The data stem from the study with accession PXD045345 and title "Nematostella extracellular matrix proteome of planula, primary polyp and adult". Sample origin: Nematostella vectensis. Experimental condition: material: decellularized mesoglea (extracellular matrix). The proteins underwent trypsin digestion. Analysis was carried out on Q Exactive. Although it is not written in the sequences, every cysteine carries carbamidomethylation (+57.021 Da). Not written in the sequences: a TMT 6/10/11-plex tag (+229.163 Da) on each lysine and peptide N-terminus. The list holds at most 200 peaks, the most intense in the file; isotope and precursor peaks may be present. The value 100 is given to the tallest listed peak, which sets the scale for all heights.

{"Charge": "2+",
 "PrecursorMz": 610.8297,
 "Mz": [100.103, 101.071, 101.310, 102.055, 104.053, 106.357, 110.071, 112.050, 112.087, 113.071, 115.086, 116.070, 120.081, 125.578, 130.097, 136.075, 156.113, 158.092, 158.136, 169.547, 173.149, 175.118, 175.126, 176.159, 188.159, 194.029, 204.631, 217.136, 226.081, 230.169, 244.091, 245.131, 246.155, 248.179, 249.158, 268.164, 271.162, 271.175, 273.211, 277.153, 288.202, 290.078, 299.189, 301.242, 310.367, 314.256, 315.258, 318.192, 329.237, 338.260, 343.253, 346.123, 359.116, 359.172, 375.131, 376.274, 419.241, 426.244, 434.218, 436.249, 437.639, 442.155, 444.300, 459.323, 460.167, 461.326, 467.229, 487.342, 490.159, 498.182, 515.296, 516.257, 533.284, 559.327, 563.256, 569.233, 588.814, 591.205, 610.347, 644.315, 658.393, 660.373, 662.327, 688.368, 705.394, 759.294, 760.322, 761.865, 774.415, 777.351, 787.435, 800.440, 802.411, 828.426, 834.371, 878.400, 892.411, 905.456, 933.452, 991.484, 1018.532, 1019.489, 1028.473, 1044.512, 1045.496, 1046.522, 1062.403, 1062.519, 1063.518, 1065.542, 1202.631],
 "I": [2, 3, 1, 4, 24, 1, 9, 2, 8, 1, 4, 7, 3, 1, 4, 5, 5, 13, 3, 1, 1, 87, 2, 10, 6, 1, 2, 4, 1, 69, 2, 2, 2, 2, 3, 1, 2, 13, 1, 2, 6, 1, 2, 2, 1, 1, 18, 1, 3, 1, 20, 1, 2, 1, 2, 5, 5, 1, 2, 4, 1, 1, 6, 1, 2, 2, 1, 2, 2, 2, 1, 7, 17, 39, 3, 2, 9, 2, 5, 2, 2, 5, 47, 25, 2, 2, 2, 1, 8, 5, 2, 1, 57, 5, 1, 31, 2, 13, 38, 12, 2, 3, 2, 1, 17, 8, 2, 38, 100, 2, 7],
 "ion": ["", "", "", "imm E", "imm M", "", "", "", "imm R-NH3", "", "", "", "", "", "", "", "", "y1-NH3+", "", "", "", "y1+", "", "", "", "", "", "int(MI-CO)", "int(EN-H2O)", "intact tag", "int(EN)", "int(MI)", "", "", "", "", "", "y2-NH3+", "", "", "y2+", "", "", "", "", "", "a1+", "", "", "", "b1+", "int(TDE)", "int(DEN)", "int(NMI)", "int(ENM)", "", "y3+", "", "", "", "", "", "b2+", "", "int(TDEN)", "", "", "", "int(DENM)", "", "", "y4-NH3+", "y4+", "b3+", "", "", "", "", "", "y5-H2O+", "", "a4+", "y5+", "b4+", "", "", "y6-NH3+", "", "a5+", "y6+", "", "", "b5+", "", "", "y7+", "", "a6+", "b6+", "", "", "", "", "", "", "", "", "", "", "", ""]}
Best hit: ITDENMIR
Estimated probability: 0.99
Modifications: only the fixed ones
Formula: C48[13C]4H90N13[15N]O17S
Precursor error: +1.2 ppm
Matched intensity: 62%
Cleavages seen: 7 of 7
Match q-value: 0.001
Source protein: Uncharacterized protein (NEMVEDRAFT_v1g208073, A7S7Q0)
Protein positions: 138-145
Organism: Nematostella vectensis
Observed mass: 1219.645 Da